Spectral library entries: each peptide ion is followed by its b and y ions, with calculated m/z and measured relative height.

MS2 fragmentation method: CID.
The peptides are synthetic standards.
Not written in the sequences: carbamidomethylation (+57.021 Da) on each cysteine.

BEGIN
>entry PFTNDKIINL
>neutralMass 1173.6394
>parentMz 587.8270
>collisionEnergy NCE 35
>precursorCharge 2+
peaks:
	245.128/25.0% = b2
	246.145/32.6% = y2
	300.708/2.2% = y5^2
	346.176/12.0% = b3
	358.221/5.4% = y6^2
	359.229/25.0% = y3
	408.716/4.3% = b7^2
	460.219/8.7% = b4
	465.766/29.3% = y8^2
	472.313/5.4% = y4
	522.280/82.6% = b9^2
	539.301/3.3% = y9^2
	575.246/28.3% = b5
	600.408/15.2% = y5
	703.341/8.7% = b6
	715.435/7.6% = y6
	816.425/29.3% = b7
	829.478/9.8% = y7
	929.509/80.4% = b8
	930.525/100.0% = y8
	1043.552/6.5% = b9
	1077.594/9.8% = y9
END

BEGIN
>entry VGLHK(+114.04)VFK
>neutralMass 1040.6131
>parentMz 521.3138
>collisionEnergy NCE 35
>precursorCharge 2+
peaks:
	270.181/3.0% = b3
	294.181/26.0% = y2
	374.727/3.0% = b6^2
	386.727/88.0% = y5^2
	393.250/17.0% = y3
	407.240/25.0% = b4
	443.269/65.0% = y6^2
	448.261/11.0% = b7^2
	471.780/100.0% = y7^2
	635.388/58.0% = y4
	649.378/19.0% = b5
	748.446/41.0% = b6
	772.446/52.0% = y5
	885.531/6.0% = y6
	895.515/50.0% = b7
	942.552/6.0% = y7
END

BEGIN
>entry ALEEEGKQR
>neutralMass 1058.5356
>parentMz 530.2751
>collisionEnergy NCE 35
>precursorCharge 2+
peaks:
	175.119/32.4% = y1
	185.128/18.9% = b2
	244.651/8.1% = y4^2
	303.178/29.7% = y2
	309.172/8.1% = y5^2
	314.171/8.1% = b3
	373.693/18.9% = y6^2
	431.272/16.2% = y3
	438.215/94.6% = y7^2
	443.214/18.9% = b4
	488.294/81.1% = y4
	494.757/100.0% = y8^2
	572.256/2.7% = b5
	617.337/72.9% = y5
	629.278/21.6% = b6
	746.379/64.8% = y6
	757.373/10.8% = b7
	875.422/70.3% = y7
	885.431/10.8% = b8
END

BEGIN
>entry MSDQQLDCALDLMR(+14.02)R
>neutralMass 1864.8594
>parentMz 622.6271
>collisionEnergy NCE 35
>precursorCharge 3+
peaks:
	219.080/4.0% = b2
	295.184/2.0% = y4^2
	334.107/2.0% = b3
	352.697/1.0% = y5^2
	444.758/2.0% = y7^2
	462.165/3.0% = b4
	582.287/22.0% = y9^2
	589.360/3.0% = y4
	590.224/6.0% = b5
	638.829/28.0% = y10^2
	703.308/28.0% = b6
	704.387/1.0% = y5
	766.887/21.0% = y12^2
	818.335/3.0% = b7
	824.401/57.0% = y13^2
	846.381/1.0% = b14^2
	867.917/100.0% = y14^2
END

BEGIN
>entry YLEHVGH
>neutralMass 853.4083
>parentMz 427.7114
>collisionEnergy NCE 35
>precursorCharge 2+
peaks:
	156.077/10.0% = y1
	213.098/10.0% = y2
	277.155/34.0% = b2
	289.638/7.0% = y5^2
	312.167/13.0% = y3
	346.180/18.0% = y6^2
	350.177/1.0% = b6^2
	406.197/10.0% = b3
	449.226/30.0% = y4
	543.256/5.0% = b4
	578.268/100.0% = y5
	642.325/8.0% = b5
	691.352/12.0% = y6
	699.346/11.0% = b6
END

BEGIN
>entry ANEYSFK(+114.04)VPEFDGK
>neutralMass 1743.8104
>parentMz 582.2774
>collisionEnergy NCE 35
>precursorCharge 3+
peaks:
	186.087/3.0% = b2
	204.134/4.0% = y2
	298.140/2.0% = y5^2
	315.130/4.0% = b3
	346.666/65.0% = y6^2
	396.200/5.0% = y7^2
	466.230/5.0% = y4
	477.719/5.0% = b7^2
	478.193/8.0% = b4
	517.269/9.0% = y8^2
	527.254/30.0% = b8^2
	565.225/7.0% = b5
	575.780/2.0% = b9^2
	590.803/2.0% = y9^2
	595.272/4.0% = y5
	634.320/8.0% = y10^2
	640.301/2.0% = b10^2
	692.325/100.0% = y6
	712.294/10.0% = b6
	713.836/4.0% = b11^2
	715.851/8.0% = y11^2
	771.349/7.0% = b12^2
	780.372/23.0% = y12^2
	791.393/7.0% = y7
	799.860/1.0% = b13^2
	837.394/2.0% = y13^2
	954.432/5.0% = b7
	1053.500/15.0% = b8
END

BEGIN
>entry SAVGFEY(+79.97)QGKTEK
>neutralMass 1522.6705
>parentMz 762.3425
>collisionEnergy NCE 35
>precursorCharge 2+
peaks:
	258.145/5.0% = b3
	276.155/3.0% = y2
	315.166/3.0% = b4
	377.203/13.0% = y3
	462.235/4.0% = b5
	467.208/3.0% = y7^2
	505.298/4.0% = y4
	531.729/7.0% = y8^2
	562.320/21.0% = y5
	574.245/8.0% = b10^2
	591.277/5.0% = b6
	605.263/21.0% = y9^2
	624.768/21.0% = b11^2
	633.774/100.0% = y10^2
	683.308/87.0% = y11^2
	689.290/4.0% = b12^2
	690.378/19.0% = y6
	718.826/12.0% = y12^2
	834.307/5.0% = b7
	933.408/35.0% = y7
	962.366/6.0% = b8
	1019.387/4.0% = b9
	1062.450/31.0% = y8
	1147.482/10.0% = b10
	1209.519/13.0% = y9
	1248.530/7.0% = b11
	1266.540/30.0% = y10
	1365.609/3.0% = y11
	1377.572/12.0% = b12
END

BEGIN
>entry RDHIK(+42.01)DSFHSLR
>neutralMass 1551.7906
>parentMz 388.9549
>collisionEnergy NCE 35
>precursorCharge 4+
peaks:
	175.119/8.0% = y1
	205.101/33.0% = b3^2
	256.651/27.0% = y4^2
	261.643/4.0% = b4^2
	269.808/1.0% = b6^3
	272.135/19.0% = b2
	288.203/9.0% = y2
	298.819/4.0% = b7^3
	330.185/3.0% = y5^2
	344.514/2.0% = y8^3
	346.696/14.0% = b5^2
	373.701/53.0% = y6^2
	375.235/92.0% = y3
	382.208/100.0% = y9^3
	393.528/3.0% = b9^3
	404.209/34.0% = b6^2
	409.194/69.0% = b3
	422.539/22.0% = b10^3
	427.895/14.0% = y10^3
	431.214/23.0% = y7^2
	447.725/35.0% = b7^2
	460.234/4.0% = b11^3
	466.237/3.0% = y11^3
	512.294/39.0% = y4
	516.267/38.0% = y8^2
	521.259/9.0% = b8^2
	522.278/11.0% = b4
	572.809/29.0% = y9^2
	633.305/1.0% = b10^2
	641.339/2.0% = y10^2
	659.362/2.0% = y5
	692.384/1.0% = b5
	746.394/4.0% = y6
	861.421/5.0% = y7
	894.443/2.0% = b7
END

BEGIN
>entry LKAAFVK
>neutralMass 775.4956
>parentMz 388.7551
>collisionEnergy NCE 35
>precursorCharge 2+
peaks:
	147.113/4.0% = y1
	242.186/20.0% = b2
	246.181/2.0% = y2
	313.223/2.0% = b3
	332.213/20.0% = y6^2
	393.250/2.0% = y3
	464.287/8.0% = y4
	531.329/1.0% = b5
	535.324/100.0% = y5
	630.397/8.0% = b6
	663.419/9.0% = y6
END

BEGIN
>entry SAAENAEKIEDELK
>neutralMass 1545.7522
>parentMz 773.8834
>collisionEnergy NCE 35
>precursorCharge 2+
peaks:
	260.197/16.0% = y2
	359.156/3.0% = b4
	389.239/29.0% = y3
	437.748/2.0% = y7^2
	457.733/2.0% = b9^2
	473.199/5.0% = b5
	504.266/24.0% = y4
	522.254/11.0% = b10^2
	544.236/8.0% = b6
	579.767/5.0% = b11^2
	594.809/31.0% = y10^2
	633.309/38.0% = y5
	644.289/7.0% = b12^2
	659.330/30.0% = y11^2
	673.279/8.0% = b7
	694.849/100.0% = y12^2
	700.831/4.0% = b13^2
	730.367/11.0% = y13^2
	746.393/40.0% = y6
	801.374/7.0% = b8
	874.488/46.0% = y7
	914.458/28.0% = b9
	1003.531/46.0% = y8
	1043.500/33.0% = b10
	1074.568/31.0% = y9
	1158.527/84.0% = b11
	1188.611/30.0% = y10
	1287.570/43.0% = b12
	1317.653/7.0% = y11
	1388.690/5.0% = y12
	1400.654/31.0% = b13
END

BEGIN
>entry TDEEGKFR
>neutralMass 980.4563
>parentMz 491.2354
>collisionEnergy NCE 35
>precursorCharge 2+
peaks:
	175.119/19.4% = y1
	217.082/38.9% = b2
	254.156/6.9% = y4^2
	318.677/5.6% = y5^2
	322.187/43.1% = y2
	330.645/1.4% = b6^2
	346.124/16.7% = b3
	383.198/59.7% = y6^2
	404.180/4.2% = b7^2
	440.712/72.2% = y7^2
	450.282/16.7% = y3
	475.167/20.8% = b4
	507.304/100.0% = y4
	532.189/5.6% = b5
	636.346/79.2% = y5
	660.284/2.8% = b6
	765.389/62.5% = y6
	807.352/9.7% = b7
	880.416/6.9% = y7
END

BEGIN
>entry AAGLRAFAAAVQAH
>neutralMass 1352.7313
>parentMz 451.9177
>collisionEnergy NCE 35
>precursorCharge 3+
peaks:
	143.081/7.0% = b2
	156.077/6.0% = y1
	227.114/12.0% = y2
	263.143/7.0% = y5^2
	298.661/13.0% = y6^2
	313.187/1.0% = b4
	334.180/4.0% = y7^2
	344.200/8.0% = b7^2
	355.172/13.0% = y3
	379.719/25.0% = b8^2
	407.714/7.0% = y8^2
	415.238/50.0% = b9^2
	443.233/22.0% = y9^2
	469.288/2.0% = b5
	500.290/13.0% = b11^2
	521.283/4.0% = y10^2
	525.278/29.0% = y5
	540.325/4.0% = b6
	564.320/11.0% = b12^2
	577.825/12.0% = y11^2
	596.315/15.0% = y6
	599.838/3.0% = b13^2
	606.336/100.0% = y12^2
	641.854/6.0% = y13^2
	667.352/5.0% = y7
	687.394/6.0% = b7
	758.431/12.0% = b8
	829.468/8.0% = b9
	900.505/4.0% = b10
END

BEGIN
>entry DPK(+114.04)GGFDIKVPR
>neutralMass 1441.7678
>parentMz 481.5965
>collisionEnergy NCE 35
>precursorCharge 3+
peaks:
	213.087/5.0% = b2
	228.116/5.0% = b3^2
	250.171/5.0% = y4^2
	272.172/5.0% = y2
	306.713/100.0% = y5^2
	364.227/2.5% = y6^2
	371.240/22.5% = y3
	437.761/12.5% = y7^2
	455.225/20.0% = b3
	466.272/20.0% = y8^2
	472.727/5.0% = b8^2
	494.782/77.5% = y9^2
	499.335/10.0% = y4
	612.419/2.5% = y5
	615.851/30.0% = y10^2
	664.378/5.0% = y11^2
	716.336/12.5% = b6
	831.363/17.5% = b7
END